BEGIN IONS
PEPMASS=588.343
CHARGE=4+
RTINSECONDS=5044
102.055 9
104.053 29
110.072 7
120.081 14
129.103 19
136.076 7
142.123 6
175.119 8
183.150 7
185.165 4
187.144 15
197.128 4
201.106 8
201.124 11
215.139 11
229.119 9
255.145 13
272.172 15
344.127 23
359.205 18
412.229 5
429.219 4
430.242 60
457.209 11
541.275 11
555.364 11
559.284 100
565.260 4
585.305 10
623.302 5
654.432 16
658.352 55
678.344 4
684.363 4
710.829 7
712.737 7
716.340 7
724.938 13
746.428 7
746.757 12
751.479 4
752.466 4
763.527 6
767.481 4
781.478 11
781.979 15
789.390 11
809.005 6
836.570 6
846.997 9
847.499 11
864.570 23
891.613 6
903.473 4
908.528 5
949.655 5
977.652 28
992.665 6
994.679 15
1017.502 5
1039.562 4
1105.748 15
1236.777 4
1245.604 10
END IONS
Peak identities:
175.119 y1 +R
272.172 y2 +P
359.205 y3 +S
430.242 y4 +A
559.284 y5 +E
658.352 y6 +V
789.390 y7 +M
1017.502 y9 +DL
1245.604 y11 +PM
623.302 y11++
712.737 y19+++
746.428 y20+++ +T
215.139 b2 +IT
555.364 b5 +ALR
654.432 b6 +V
751.479 b7 +P
864.570 b8 +I
977.652 b9 +L
1105.748 b10 +K
724.938 b13++ +PMD
781.478 b14++ +L
846.997 b15++ +M
255.145 y2-NH3
412.229 y4-H2O
541.275 y5-H2O
678.344 y12-H2O++
197.128 b2-H2O
187.144 a2
836.570 a8
949.655 a9
201.124 int(DL-CO)
229.119 int(DL)
344.127 int(PMD)
457.209 int(PMDL)
102.055 E immonium
104.053 M immonium
746.757 y20+++ 13C
781.979 b14++ 13C
847.499 b15++ 13C
Match: ITALRVPILKPMDLMVEASPR - confident, 99%
Modifications: none
Elemental formula: C105H184N28O28S2
Bonds covered: 17 of 20
From protein: Serine/threonine-protein phosphatase 2A 55 kDa regulatory subunit B delta isoform (PPP2R2D, Q66LE6)
Position in protein: 155-175
Order taken from the database: A3-R5, P11-M12

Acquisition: organism=Homo sapiens. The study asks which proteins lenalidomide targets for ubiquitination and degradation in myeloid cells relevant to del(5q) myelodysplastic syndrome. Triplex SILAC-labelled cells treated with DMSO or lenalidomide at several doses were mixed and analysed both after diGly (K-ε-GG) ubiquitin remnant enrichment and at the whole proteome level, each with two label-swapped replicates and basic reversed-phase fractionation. Sample conditions: extract: whole proteome; method: triplex SILAC (light/medium/heavy), basic reversed-phase fractionation, Q Exactive; silac mix: light DMSO, medium lenalidomide 1 uM, heavy lenalidomide 10 uM; fraction: 11. The proteins had been digested by trypsin. Precursors were fragmented using HCD.